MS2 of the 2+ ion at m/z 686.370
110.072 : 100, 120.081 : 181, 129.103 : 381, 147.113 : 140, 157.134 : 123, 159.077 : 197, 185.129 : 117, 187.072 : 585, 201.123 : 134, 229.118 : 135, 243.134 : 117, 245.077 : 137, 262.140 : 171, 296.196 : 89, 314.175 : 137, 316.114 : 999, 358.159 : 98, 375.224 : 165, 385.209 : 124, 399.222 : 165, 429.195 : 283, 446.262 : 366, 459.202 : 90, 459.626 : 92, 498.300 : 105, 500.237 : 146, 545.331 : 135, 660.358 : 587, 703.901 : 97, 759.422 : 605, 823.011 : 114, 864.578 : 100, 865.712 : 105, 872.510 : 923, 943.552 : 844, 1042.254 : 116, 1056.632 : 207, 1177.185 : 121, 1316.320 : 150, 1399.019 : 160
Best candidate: ADELALVDVALDK
Estimated probability: 99%
Also possible: n/a
Modified residues: none | Elemental formula: C60H102N14O22 | Explained intensity: 82% | Backbone bonds with an ion: 11 of 12 | Protein: L-lactate dehydrogenase C chain (LDHC, P07864) | Protein positions: 45-57 | Taxon: Homo sapiens | Residues the ladder does not order: A1-D2
Fragment ions:
- y(1)-H2O, 129.103
- y(1), 147.113
- int(LA-CO), 157.134
- a(2), 159.077
- int(LA), 185.129
- b(2), 187.072
- int(LD-CO), 201.123
- int(LD), 229.118
- int(EL), 243.134
- int(DE), 245.077
- y(2), 262.140
- b(3), 316.114
- int(DEL), 358.159
- y(3), 375.224
- int(VDVA), 385.209
- int(ALVD), 399.222
- b(4), 429.195
- y(4), 446.262
- b(5), 500.237
- y(5), 545.331
- y(6), 660.358
- y(7), 759.422
- y(8), 872.510
- y(9), 943.552
- y(10), 1056.632

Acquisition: Taxonomy: Homo sapiens. Fragmentation technique: HCD.